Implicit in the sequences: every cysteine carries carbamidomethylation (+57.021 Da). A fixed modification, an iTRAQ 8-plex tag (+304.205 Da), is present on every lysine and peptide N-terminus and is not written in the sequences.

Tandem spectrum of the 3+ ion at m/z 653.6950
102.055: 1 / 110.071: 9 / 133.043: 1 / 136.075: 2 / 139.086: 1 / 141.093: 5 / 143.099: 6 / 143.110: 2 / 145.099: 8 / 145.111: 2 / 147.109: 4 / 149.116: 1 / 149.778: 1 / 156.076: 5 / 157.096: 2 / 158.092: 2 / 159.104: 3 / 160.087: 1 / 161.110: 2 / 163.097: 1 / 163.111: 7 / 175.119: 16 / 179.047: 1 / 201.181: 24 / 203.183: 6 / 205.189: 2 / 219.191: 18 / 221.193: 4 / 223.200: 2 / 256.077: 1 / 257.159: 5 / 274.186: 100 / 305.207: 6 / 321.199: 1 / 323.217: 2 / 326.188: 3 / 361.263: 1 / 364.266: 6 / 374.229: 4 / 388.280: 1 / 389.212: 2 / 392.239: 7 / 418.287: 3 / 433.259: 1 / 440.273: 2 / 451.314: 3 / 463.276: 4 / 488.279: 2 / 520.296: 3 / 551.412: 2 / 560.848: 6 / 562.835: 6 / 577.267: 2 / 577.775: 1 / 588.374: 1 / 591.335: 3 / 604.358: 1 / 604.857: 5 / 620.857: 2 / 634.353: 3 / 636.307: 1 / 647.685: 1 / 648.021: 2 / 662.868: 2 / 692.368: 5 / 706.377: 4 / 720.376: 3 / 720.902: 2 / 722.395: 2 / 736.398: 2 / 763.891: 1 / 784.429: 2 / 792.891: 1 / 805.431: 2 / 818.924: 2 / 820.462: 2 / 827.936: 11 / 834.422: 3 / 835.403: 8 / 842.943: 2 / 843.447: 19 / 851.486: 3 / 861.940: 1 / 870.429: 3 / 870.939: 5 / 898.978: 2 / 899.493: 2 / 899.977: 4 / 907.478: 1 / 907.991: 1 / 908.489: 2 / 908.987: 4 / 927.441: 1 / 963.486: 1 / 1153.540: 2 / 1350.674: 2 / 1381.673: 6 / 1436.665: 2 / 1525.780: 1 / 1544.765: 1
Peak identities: 274.186 y(2), 843.447 b(11)(2+), 175.119 y(1), 835.403 b(6), 392.239 b(1), 562.835 y(7)(2+), 257.159 y(2)-NH3, 692.368 y(6), 463.276 b(2), 591.335 b(4), 720.376 b(5), 520.296 b(3), 634.353 b(7)(2+), 648.021 p-NH3(3+), 736.398 b(9)(2+), 662.868 b(8)(2+), 488.279 y(4), 389.212 y(3), 158.092 y(1)-NH3, 784.429 y(12)(2+), 647.685 p-H2O(3+), 102.055 imm(E)
Peptide matches:
1) SAGAEDKGFVDVR, 0.99
Chemical formula: C71[13C]14H139N23[15N]2O27
Bonds covered: 12 of 12
Precursor neutral mass: 1958.063 Da

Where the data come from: Organism(s): Penaeus vannamei. Conditions of this sample: material: hepatopancreas; treatment: white spot syndrome virus infection; time: 12 h post infection. Peptides were produced with trypsin as the protease. Measured on Q Exactive HF.